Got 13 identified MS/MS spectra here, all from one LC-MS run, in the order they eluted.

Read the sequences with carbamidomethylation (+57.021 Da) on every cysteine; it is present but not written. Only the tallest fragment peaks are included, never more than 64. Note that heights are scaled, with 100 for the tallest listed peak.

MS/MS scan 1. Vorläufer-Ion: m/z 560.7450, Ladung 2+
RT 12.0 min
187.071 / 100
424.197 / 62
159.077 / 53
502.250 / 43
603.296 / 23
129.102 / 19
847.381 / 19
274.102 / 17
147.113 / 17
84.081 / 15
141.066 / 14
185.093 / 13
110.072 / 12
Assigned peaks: y1 (147.113) | y4 (502.250) | y5 (603.296) | y7 (847.381) | y7^2 (424.197) | b2 (187.071) | b3 (274.102) | y1-H2O (129.102) | a2 (159.077) | int. SP (185.093) | K-NH3 immonium (84.081)
Candidate sequences:
1) GESPM[Oxidation]TPEEK [confident]
Molecular formula: C45H73N11O20S | Cleavages seen: 5 of 9 | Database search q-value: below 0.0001 | Protein: DNA-directed RNA polymerase subunit beta (rpoB, A1B015) | Precursor neutral mass: 1119.475 Da

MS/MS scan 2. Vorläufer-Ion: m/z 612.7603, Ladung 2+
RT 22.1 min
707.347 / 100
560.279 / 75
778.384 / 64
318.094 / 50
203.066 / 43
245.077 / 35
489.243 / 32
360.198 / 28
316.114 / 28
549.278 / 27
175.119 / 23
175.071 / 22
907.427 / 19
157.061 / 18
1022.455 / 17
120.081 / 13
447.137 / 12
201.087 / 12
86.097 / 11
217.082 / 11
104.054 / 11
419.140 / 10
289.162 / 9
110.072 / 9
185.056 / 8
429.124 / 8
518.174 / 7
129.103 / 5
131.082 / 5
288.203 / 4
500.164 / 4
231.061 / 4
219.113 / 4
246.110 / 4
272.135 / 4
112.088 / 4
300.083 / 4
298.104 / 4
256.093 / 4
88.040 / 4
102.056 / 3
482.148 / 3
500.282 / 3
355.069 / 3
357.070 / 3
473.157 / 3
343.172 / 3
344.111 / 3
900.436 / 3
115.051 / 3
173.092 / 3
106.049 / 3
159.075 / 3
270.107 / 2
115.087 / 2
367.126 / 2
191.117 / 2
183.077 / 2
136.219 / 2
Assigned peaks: y1 (175.119) | y2 (289.162) | y3 (360.198) | y4 (489.243) | y5 (560.279) | y6 (707.347) | y7 (778.384) | y8 (907.427) | y9 (1022.455) | b2 (203.066) | b3 (318.094) | b4 (447.137) | b5 (518.174) | y2-NH3 (272.135) | y3-NH3 (343.172) | b2-H2O (185.056) | b3-H2O (300.083) | b4-H2O (429.124) | b5-H2O (500.164) | a2 (175.071) | a4 (419.140) | int. EA-CO (173.092) | int. EA-H2O (183.077) | int. AF-CO (191.117) | int. EA (201.087) | int. DE-CO (217.082) | int. AF (219.113) | int. DD (231.061) | int. DE (245.077) | int. DEA-H2O (298.104) | int. DEA (316.114) | D immonium (88.040) | E immonium (102.056) | R-NH3 immonium (112.088) | F immonium (120.081)
Candidate sequences:
1) SDDEAFAEANR [confident]
Molecular formula: C49H73N15O22 | Cleavages seen: 9 of 10 | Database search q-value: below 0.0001 | Protein: Succinate semialdehyde dehydrogenase (Pden_4416, A1BAD6) | Precursor neutral mass: 1223.506 Da

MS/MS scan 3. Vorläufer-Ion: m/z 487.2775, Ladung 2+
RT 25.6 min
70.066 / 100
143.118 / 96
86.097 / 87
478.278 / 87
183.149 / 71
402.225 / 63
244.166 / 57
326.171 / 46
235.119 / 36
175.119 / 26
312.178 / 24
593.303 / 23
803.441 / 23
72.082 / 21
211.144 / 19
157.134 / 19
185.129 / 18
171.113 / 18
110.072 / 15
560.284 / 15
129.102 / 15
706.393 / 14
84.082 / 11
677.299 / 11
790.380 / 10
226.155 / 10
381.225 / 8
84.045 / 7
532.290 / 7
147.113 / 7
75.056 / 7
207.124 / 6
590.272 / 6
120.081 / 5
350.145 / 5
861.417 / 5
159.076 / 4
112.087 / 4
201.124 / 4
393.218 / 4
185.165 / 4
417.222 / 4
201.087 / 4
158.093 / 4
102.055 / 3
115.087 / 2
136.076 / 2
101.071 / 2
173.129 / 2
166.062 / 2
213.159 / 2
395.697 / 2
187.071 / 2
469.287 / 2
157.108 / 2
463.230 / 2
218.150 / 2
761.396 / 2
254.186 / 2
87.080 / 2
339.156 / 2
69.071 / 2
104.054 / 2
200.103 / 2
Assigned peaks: y1 (147.113) | y2 (244.166) | y3 (381.225) | y4 (478.278) | y5 (593.303) | y6 (706.393) | y7 (803.441) | y7^2 (402.225) | b2 (171.113) | y1-H2O (129.102) | y2-H2O (226.155) | y7-H2O^2 (393.218) | a2 (143.118) | int. IP-CO (183.149) | int. PH-CO (207.124) | int. IP (211.144) | int. PH (235.119) | int. PID (326.171) | int. DPH (350.145) | int. IDPH (463.230) | int. PIDPH (560.284) | P immonium (70.066) | K-NH3 immonium (84.082) | L/I immonium (86.097) | H immonium (110.072)
Candidate sequences:
1) GIPIDPHPK [confident]
Molecular formula: C45H72N12O12 | Cleavages seen: 7 of 8 | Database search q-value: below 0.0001 | Protein: DNA topoisomerase 4 subunit B (parE, A1B339) | Precursor neutral mass: 972.540 Da

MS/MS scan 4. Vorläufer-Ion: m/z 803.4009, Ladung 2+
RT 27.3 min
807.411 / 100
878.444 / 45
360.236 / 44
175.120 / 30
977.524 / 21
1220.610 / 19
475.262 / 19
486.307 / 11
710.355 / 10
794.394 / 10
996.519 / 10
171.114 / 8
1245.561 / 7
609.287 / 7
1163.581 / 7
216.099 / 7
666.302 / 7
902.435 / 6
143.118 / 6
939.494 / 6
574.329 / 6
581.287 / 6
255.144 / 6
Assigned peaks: y1 (175.120) | y6 (710.355) | y7 (807.411) | y8 (878.444) | y9 (977.524) | y11 (1163.581) | y12 (1220.610) | b2 (171.114) | a2 (143.118) | precursor-H2O^2 (794.394) | int. SQ (216.099)
Candidate sequences:
1) GLSQGGEVAPPSVHDR [confident]
Molecular formula: C67H108N22O24 | Cleavages seen: 8 of 15 | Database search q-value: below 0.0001 | Protein: DUF3035 domain-containing protein (Pden_2716, A1B5K6) | Precursor neutral mass: 1604.787 Da

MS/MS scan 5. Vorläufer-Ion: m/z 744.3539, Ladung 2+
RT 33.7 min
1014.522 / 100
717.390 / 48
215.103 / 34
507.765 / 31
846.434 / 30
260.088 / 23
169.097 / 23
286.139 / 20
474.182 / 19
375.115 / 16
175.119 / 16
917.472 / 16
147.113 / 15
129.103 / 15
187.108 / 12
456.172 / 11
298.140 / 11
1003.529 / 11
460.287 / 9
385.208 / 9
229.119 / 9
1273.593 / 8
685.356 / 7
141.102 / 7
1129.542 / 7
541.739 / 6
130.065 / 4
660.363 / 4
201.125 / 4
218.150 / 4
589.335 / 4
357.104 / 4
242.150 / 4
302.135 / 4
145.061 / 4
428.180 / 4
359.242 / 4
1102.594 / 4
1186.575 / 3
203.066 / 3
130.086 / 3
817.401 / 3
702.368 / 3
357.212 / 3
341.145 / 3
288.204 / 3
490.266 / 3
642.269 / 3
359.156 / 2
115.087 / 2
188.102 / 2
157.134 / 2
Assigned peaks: y1 (175.119) | y2 (288.204) | y3 (359.242) | y4 (460.287) | y5 (589.335) | y6 (660.363) | y7 (717.390) | y8 (846.434) | y9 (917.472) | y10 (1014.522) | y10^2 (507.765) | y11 (1129.542) | y12 (1186.575) | y13 (1273.593) | b2 (215.103) | b3 (302.135) | b4 (359.156) | b5 (474.182) | b7 (642.269) | b4-H2O (341.145) | b5-H2O (456.172) | a2 (187.108) | int. PA-CO (141.102) | int. SG (145.061) | int. PA (169.097) | int. DS (203.066) | int. DSG (260.088) | int. PAE (298.140) | int. DSGD (375.115)
Candidate sequences:
1) VDSGDPAEGAETAIR [confident]
Molecular formula: C60H98N18O26 | Cleavages seen: 13 of 14 | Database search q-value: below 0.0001 | Protein: Nicotinate phosphoribosyltransferase (pncB, A1B0C0) | Precursor neutral mass: 1486.693 Da

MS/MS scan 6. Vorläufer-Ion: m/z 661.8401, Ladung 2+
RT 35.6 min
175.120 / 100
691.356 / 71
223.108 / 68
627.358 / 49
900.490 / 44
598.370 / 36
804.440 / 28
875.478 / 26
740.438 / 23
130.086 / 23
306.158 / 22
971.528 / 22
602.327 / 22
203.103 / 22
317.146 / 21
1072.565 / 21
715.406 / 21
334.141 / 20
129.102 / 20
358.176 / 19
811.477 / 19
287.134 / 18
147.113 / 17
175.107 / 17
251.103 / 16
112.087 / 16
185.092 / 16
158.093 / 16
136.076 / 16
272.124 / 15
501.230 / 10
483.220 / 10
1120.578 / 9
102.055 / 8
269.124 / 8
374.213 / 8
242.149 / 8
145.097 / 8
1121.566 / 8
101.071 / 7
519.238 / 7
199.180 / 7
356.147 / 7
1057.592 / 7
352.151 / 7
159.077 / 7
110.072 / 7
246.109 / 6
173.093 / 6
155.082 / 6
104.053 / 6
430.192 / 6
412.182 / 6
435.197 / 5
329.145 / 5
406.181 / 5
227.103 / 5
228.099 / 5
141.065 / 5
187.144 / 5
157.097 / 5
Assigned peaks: y1 (175.120) | y3 (374.213) | y5 (602.327) | y6 (715.406) | y8 (900.490) | y9 (971.528) | b2 (251.103) | b3 (352.151) | y1-NH3 (158.093) | b3-H2O (334.141) | a2 (223.108) | Q immonium (101.071) | E immonium (102.055) | R-NH3 immonium (112.087) | Y immonium (136.076)
Candidate sequences:
1) SYTAGQLEVQAR [confident]
Molecular formula: C56H91N17O20 | Cleavages seen: 7 of 11 | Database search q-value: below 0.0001 | Protein: Methyltransferase type 11 (Pden_3814, A1B8N6) | Precursor neutral mass: 1321.666 Da

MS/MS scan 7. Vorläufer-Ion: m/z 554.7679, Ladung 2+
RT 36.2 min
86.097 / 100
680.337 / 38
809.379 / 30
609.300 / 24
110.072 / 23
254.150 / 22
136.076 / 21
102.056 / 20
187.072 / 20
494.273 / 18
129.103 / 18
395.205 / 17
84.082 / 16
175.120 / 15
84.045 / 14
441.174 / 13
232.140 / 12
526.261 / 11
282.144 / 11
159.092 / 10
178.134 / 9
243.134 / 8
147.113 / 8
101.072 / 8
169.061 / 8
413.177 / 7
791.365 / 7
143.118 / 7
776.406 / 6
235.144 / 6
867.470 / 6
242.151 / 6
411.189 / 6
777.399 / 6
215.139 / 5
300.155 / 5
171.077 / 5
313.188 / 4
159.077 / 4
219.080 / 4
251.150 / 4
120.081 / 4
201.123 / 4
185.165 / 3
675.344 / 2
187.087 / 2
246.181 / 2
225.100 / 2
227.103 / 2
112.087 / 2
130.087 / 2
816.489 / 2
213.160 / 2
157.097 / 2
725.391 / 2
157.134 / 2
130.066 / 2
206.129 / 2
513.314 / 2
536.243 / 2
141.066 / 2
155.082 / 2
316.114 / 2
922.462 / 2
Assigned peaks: y1 (175.120) | y2 (232.140) | y3 (395.205) | y4 (494.273) | y5 (609.300) | y6 (680.337) | y7 (809.379) | y8 (922.462) | b2 (187.072) | b3 (300.155) | y7-H2O (791.365) | b2-H2O (169.061) | b3-H2O (282.144) | b4-H2O (411.189) | a1 (102.056) | a2 (159.077) | int. IE-CO (215.139) | int. IE (243.134) | int. EAD (316.114) | E-H2O immonium (84.045) | L/I immonium (86.097) | R-NH3 immonium (112.087) | Y immonium (136.076)
Candidate sequences:
1) EGIEADVYGR [confident]
Molecular formula: C47H73N13O18 | Cleavages seen: 8 of 9 | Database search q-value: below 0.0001 | Protein: GTP pyrophosphokinase rsh (Pden_1400, A1B1V7) | Precursor neutral mass: 1107.521 Da

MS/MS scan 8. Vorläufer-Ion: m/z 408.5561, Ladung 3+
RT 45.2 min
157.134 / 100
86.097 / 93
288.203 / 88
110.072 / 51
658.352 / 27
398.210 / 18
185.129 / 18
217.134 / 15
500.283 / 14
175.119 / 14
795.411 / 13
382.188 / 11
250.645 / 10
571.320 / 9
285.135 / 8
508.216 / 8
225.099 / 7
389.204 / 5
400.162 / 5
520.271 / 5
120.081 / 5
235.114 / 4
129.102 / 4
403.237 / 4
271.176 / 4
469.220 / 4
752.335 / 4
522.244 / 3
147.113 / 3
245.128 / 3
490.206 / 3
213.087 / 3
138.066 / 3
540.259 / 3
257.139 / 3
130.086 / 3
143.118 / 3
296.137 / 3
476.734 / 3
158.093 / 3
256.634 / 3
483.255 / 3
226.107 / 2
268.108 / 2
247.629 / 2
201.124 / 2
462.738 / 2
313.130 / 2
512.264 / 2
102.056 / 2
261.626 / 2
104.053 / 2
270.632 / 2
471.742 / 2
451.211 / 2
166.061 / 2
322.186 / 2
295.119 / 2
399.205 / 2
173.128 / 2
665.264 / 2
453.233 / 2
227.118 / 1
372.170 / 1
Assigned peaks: y1 (175.119) | y2 (288.203) | y4 (500.283) | y4^2 (250.645) | y5 (571.320) | y6 (658.352) | y7 (795.411) | y7^2 (398.210) | y8^2 (471.742) | y9^2 (520.271) | b2 (185.129) | y1-NH3 (158.093) | y2-NH3 (271.176) | y4-NH3 (483.255) | y7-H2O^2 (389.204) | y8-H2O^2 (462.738) | a2 (157.134) | int. PD (213.087) | int. PF-CO (217.134) | int. HS (225.099) | int. PF (245.128) | int. FH-CO (257.139) | int. FH (285.135) | int. HSA (296.137) | int. FHS (372.170) | int. PFH (382.188) | int. PFHS (469.220) | int. PFHSA (540.259) | L/I immonium (86.097) | H immonium (110.072) | F immonium (120.081)
Candidate sequences:
1) AIPFHSAPDLR [confident]
Molecular formula: C56H86N16O15 | Cleavages seen: 8 of 10 | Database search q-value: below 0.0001 | Protein: Glyceraldehyde-3-phosphate dehydrogenase, type I (Pden_1060, A1B0X5) | Precursor neutral mass: 1222.646 Da

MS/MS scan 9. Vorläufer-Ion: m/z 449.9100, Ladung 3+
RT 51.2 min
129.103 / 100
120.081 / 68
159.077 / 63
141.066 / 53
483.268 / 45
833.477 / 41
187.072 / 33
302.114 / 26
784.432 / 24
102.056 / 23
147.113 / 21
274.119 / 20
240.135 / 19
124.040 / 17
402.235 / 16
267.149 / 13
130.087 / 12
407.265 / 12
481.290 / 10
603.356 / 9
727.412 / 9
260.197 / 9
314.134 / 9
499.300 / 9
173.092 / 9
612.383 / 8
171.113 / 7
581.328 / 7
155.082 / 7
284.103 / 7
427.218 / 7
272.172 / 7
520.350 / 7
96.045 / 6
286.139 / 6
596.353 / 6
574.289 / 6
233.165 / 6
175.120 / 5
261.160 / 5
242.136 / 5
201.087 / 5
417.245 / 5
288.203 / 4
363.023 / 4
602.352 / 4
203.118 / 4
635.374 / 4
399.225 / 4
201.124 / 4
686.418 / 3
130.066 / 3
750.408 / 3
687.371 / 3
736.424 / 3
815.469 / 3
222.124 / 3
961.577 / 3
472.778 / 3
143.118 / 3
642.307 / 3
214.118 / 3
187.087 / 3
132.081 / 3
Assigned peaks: y1 (147.113) | y2 (260.197) | y3 (407.265) | y4 (520.350) | y5 (635.374) | y6 (736.424) | y7 (833.477) | y7^2 (417.245) | y8 (961.577) | y8^2 (481.290) | y10^2 (581.328) | b2 (187.072) | y1-H2O (129.103) | y1-NH3 (130.087) | y7-H2O (815.469) | y8-NH3^2 (472.778) | a2 (159.077) | int. PTD (314.134) | int. PTDI (427.218) | int. PTDIF (574.289) | int. PTDIFL (687.371) | E immonium (102.056) | F immonium (120.081)
Candidate sequences:
1) GEAEKPTDIFLK [confident]
Molecular formula: C61H98N14O20 | Cleavages seen: 9 of 11 | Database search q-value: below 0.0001 | Protein: Malate synthase G (glcB, A1B9C3) | Precursor neutral mass: 1346.708 Da
Probable second peptide in the scan: IGDLNLPR, 2+, precursor 449.26. Ions: b2 (171.113) | y1 (175.120) | y2 (272.172) | b3 (286.139) | b4 (399.225) | y4 (499.300) | y5 (612.383) | y6 (727.412) | y7 (784.432)

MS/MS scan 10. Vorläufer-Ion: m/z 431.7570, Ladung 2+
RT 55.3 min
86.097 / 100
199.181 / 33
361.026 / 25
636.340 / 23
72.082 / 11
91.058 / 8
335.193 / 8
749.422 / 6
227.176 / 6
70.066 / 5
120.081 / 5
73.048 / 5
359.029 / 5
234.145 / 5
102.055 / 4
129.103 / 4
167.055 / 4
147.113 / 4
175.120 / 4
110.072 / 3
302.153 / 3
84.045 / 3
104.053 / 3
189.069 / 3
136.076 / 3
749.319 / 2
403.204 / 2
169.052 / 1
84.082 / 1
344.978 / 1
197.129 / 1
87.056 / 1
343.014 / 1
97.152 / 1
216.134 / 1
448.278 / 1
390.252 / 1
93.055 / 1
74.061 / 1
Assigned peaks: y1 (147.113) | y2 (234.145) | y3 (335.193) | y4 (448.278) | y6 (636.340) | y7 (749.422) | b2 (227.176) | y1-H2O (129.103) | y2-H2O (216.134) | a2 (199.181) | int. GM (189.069) | int. LGM (302.153) | int. GMLT (403.204) | T immonium (74.061) | K-NH3 immonium (84.082) | L/I immonium (86.097) | M immonium (104.053)
Candidate sequences:
1) LLGMLTSK [confident]
Molecular formula: C38H71N9O11S | Cleavages seen: 6 of 7 | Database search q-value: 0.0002 | Protein: Asparagine synthetase domain-containing protein (Pden_3554, A1B7Y0) | Precursor neutral mass: 861.499 Da

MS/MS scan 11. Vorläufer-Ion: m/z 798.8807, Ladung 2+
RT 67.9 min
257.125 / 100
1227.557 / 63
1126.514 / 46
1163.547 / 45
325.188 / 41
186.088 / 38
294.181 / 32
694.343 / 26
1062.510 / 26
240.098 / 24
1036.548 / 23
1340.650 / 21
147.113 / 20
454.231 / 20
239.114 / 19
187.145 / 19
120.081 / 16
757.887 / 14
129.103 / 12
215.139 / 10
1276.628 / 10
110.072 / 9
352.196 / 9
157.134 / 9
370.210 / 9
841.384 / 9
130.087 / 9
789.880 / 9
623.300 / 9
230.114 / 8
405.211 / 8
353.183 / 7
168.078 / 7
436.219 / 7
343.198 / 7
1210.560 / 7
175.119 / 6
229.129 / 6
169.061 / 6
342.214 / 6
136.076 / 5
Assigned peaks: y1 (147.113) | y2 (294.181) | y5 (623.300) | y6 (694.343) | y7 (841.384) | y10 (1126.514) | y11 (1227.557) | y12 (1340.650) | b2 (186.088) | b3 (257.125) | b4 (370.210) | y1-H2O (129.103) | y1-NH3 (130.087) | y3-H2O (405.211) | y10-CH4SO (1062.510) | b2-H2O (168.078) | b2-NH3 (169.061) | b3-H2O (239.114) | b3-NH3 (240.098) | b4-H2O (352.196) | b4-NH3 (353.183) | b5-NH3 (454.231) | a3 (229.129) | a4 (342.214) | precursor-H2O^2 (789.880) | int. IT-CO (187.145) | int. IT (215.139) | int. GAIT (343.198) | F immonium (120.081)
Candidate sequences:
1) QGAITGDLM[Oxidation]AAEEFK [confident]
Molecular formula: C68H109N17O25S | Cleavages seen: 9 of 14 | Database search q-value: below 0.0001 | Protein: ATP synthase subunit b (atpF, A1B617) | Precursor neutral mass: 1595.747 Da

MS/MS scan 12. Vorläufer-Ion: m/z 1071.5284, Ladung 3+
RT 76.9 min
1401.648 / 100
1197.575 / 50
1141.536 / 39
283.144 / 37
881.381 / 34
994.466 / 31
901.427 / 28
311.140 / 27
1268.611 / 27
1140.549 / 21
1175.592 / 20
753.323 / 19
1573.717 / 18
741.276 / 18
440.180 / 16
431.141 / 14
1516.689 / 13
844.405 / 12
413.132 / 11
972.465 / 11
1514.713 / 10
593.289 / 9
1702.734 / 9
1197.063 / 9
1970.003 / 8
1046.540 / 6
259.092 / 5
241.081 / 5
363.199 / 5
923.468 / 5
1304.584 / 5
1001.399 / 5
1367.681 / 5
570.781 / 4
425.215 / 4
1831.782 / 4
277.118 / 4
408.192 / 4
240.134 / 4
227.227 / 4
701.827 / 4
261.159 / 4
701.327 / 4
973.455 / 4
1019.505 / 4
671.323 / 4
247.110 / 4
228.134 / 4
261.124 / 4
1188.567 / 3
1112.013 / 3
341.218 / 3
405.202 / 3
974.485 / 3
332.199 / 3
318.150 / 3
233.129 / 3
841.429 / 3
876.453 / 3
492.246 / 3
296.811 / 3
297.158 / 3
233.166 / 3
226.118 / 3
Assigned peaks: y3 (405.202) | y8 (844.405) | y9 (901.427) | y10 (972.465) | y12 (1140.549) | y12^2 (570.781) | y13 (1197.575) | y14 (1268.611) | y15 (1367.681) | y16 (1514.713) | y23^2 (1019.505) | b2 (228.134) | b3 (341.218) | b7 (876.453) | b10 (1175.592) | b17-NH3^2 (841.429) | int. AGP (226.118) | int. PAA (240.134) | int. PAAG (297.158) | int. AVM[Oxidation] (318.150) | int. PAAGGA (425.215)
Candidate sequences:
1) NILKDEYGIEPAAGGAVM[Oxidation]VAGPAAGPAEAAEEK [fairly confident]
Molecular formula: C139H222N36O49S | Cleavages seen: 13 of 32 | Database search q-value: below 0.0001 | Protein: Large ribosomal subunit protein bL12 (rplL, A1B014) | Precursor neutral mass: 3211.563 Da

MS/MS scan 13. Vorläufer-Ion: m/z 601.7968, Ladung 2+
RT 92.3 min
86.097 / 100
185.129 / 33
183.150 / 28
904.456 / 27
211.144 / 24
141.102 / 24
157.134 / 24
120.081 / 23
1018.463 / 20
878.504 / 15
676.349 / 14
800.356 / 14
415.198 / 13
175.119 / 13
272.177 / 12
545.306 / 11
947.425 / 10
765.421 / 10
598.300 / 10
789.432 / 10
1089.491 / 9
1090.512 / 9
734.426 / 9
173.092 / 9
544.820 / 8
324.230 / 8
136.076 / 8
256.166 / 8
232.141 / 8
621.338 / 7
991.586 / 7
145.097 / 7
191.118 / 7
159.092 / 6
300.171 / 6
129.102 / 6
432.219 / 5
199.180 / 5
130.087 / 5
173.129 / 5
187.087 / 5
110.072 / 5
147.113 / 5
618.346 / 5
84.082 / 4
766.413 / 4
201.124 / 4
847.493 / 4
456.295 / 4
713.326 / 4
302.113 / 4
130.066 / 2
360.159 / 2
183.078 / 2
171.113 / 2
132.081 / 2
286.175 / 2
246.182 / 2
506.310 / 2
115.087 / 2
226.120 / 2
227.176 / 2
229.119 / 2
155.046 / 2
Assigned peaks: y1 (175.119) | y4 (598.300) | y5 (713.326) | y6 (800.356) | y7 (947.425) | y8 (1018.463) | y9 (1089.491) | b2 (185.129) | b3 (256.166) | a2 (157.134) | L/I immonium (86.097) | F immonium (120.081)
Candidate sequences:
1) IAAFSDFFER [confident]
Molecular formula: C57H79N13O16 | Cleavages seen: 7 of 9 | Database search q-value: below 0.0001 | Protein: Transcriptional regulator, LysR family (Pden_3500, A1B7S6) | Precursor neutral mass: 1201.579 Da
Probable second peptide in the scan: LWDLMIAEGR, 2+, precursor 602.32. Ions: y2 (232.141) | b2 (300.171) | b3 (415.198) | y4 (432.219) | y5 (545.306) | y6 (676.349) | y7 (789.432) | y8 (904.456)

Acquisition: Species sampled: Paracoccus denitrificans PD1222. Mid-exponential cells in minimal medium with succinate or glycolate; SDS lysis with heat and sonication, TCEP reduction, iodoacetamide alkylation, SP3 cleanup, trypsin digestion, C18 desalting; LC-MS/MS on Q Exactive. Sample details: strain: PD1222; material: cells; time: mid-exponential phase; extract: SDS lysate, tryptic peptides (SP3). Proteolytic enzyme: trypsin. Source instrument: Q Exactive.